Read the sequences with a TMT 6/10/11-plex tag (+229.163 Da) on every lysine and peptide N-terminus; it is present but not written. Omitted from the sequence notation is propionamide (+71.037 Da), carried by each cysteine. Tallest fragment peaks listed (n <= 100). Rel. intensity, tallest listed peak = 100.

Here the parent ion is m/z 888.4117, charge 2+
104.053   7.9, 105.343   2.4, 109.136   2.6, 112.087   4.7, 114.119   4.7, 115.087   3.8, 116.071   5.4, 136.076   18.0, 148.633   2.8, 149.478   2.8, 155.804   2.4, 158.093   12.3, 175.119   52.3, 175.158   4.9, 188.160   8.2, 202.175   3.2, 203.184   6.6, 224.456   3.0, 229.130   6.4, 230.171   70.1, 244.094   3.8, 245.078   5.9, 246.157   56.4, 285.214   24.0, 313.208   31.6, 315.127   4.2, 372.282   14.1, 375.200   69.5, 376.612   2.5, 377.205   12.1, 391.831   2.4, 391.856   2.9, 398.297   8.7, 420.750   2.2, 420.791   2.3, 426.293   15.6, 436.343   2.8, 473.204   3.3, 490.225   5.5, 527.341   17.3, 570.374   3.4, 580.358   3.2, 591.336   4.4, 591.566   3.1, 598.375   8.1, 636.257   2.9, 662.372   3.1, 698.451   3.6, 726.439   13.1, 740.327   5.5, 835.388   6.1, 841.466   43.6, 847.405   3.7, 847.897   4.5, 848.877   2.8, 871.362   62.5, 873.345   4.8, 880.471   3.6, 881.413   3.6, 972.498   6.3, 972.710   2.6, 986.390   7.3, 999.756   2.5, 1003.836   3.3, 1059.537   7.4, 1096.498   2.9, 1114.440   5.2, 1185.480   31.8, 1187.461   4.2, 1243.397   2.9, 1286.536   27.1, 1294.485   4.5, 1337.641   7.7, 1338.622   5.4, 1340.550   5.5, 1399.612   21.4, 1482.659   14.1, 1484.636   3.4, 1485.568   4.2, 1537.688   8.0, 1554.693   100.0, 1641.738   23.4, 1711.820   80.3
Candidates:
  M(+15.99)LTAQDMSYDEAR - very high
Modifications: oxidation on M1 | Elemental formula: C70[13C]4H119N18[15N]O27S2 | Monoisotopic mass: 1774.8069 Da | Error: +1.1 ppm | Share of listed intensity explained: 56% | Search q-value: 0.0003 | Protein match: Spectrin beta chain, non-erythrocytic 1 (Sptbn1, Q62261) | Residues: 1295-1307 | Taxon: Mus musculus | Measured neutral mass: 1774.809 Da
Annotation:
* 104.053 = imm M
* 112.087 = imm R-NH3
* 136.076 = imm Y
* 158.093 = y1-NH3
* 175.119 = y1
* 229.130 = y2-NH3
* 230.171 = intact tag
* 246.157 = y2
* 315.127 = int(AQD)
* 375.200 = y3
* 377.205 = b1
* 426.293 = b2-CH4SO
* 473.204 = y4-NH3
* 490.225 = y4
* 527.341 = b3-CH4SO
* 591.336 = b3
* 598.375 = b4-CH4SO
* 636.257 = y5-NH3
* 662.372 = b4
* 726.439 = b5-CH4SO
* 740.327 = y6
* 841.466 = b6-CH4SO
* 871.362 = y7
* 972.498 = b7-CH4SO
* 986.390 = y8
* 1059.537 = b8-CH4SO
* 1114.440 = y9
* 1185.480 = y10
* 1286.536 = y11
* 1399.612 = y12

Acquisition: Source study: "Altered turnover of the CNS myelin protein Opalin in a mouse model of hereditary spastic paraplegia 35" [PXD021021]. The analysed material came from Mus musculus. Myelin purified from brain by sucrose gradient; acetone precipitation, DTT reduction, acrylamide alkylation, trypsin digestion, TMTsixplex labelling, OFFGEL fractionation (12 fractions), StageTip desalting; Easy-nLC C18 60 min gradient, Orbitrap Velos HCD top10. Proteolysis was carried out with trypsin. Instrument | LTQ Orbitrap Velos. The peak lists were processed by MaxQuant, which moves fragments of known charge to their 1+ m/z.